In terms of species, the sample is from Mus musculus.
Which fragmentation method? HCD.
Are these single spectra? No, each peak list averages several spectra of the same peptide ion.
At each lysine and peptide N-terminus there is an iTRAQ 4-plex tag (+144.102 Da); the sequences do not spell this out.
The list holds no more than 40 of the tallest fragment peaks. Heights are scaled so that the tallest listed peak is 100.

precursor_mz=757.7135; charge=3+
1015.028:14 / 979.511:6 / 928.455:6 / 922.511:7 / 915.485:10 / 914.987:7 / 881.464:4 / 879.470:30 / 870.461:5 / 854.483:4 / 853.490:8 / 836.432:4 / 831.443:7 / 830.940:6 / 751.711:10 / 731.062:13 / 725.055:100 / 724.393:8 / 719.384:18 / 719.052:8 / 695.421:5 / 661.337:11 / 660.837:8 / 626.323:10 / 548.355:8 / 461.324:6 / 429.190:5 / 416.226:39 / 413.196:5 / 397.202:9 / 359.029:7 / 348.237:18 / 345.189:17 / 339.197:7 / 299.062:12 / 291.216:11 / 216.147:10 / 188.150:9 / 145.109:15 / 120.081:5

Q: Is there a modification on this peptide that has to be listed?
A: Yes, the peptide bears phosphorylation on S11.

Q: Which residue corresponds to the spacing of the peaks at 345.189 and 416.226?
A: The spacing of 71.037 matches alanine (A), whose residue mass is 71.037.

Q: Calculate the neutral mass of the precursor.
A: The neutral mass is 2270.119 Da, from (m/z − 1.00728) × 3.

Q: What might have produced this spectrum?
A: {"AEAPPLQREDS[Phospho]GTFSLGK": 0.98}

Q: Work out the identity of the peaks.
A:
725.06: prec-H3PO4+++
416.23: b3
879.47: y15-H3PO4++
348.24: y2
345.19: b2
145.11: whole tag
291.22: y1
661.34: b11-H3PO4++ isotope
626.32: b10++
751.71: prec-H2O+++
915.49: y16-H3PO4++ isotope
216.15: b1
188.15: a1
660.84: b11-H3PO4++
548.36: y4
853.49: y7
922.51: y8-H3PO4
914.99: y16-H3PO4++
831.44: y14-H3PO4++ isotope
339.20: int PLQ
461.32: y3
830.94: y14-H3PO4++
979.51: y17-H3PO4++
928.46: y15++
695.42: y5
120.08: immonium F
854.48: y7 isotope

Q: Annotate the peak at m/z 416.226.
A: m/z 416.226 = b3; the first 3 residues (AEA), charge 1+.

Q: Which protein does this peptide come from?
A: Interferon-inducible double-stranded RNA-dependent protein kinase activator A (Prkra, Q9WTX2), residues 8 to 25.